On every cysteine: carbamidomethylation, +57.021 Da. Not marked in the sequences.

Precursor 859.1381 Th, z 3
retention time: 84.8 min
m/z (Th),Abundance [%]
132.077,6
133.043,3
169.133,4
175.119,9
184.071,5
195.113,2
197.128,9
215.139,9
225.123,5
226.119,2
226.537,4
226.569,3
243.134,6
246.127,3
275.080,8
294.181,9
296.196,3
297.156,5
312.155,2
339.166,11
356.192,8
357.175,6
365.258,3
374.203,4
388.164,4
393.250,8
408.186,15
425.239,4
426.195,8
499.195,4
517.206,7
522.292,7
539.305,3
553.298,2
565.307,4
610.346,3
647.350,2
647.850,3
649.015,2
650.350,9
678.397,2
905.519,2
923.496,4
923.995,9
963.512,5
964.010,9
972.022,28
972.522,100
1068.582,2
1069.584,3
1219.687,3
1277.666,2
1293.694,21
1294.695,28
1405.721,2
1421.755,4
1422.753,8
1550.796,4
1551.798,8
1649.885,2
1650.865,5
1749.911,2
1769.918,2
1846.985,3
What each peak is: y(1) 175.119 | y(11) 1219.687 | y(11) 2+ 610.346 | b(10) 1069.584 | b(15) 1550.796 | b(16) 1649.885 | y(10)-NH3 2+ 553.298
Sequence: VGM[+15.9949]PKENIALSTVPPVIAPLPEMR
Probability: 0.60
Probable second peptide in the scan: ELNCIPPVVEQPQYNLIFKDR/3 at m/z 858.11, with b(2) 243.134 | b(3) 357.175 | b(4) 517.206 | y(4) 565.307 | y(7) 905.519 | y(8) 1068.582 | y(10) 1293.694 | y(11) 1421.755

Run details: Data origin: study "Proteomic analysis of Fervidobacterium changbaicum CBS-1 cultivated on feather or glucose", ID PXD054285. Sample from Fervidobacterium changbaicum. The protease here was trypsin. Analysis was carried out on Orbitrap Exploris 480.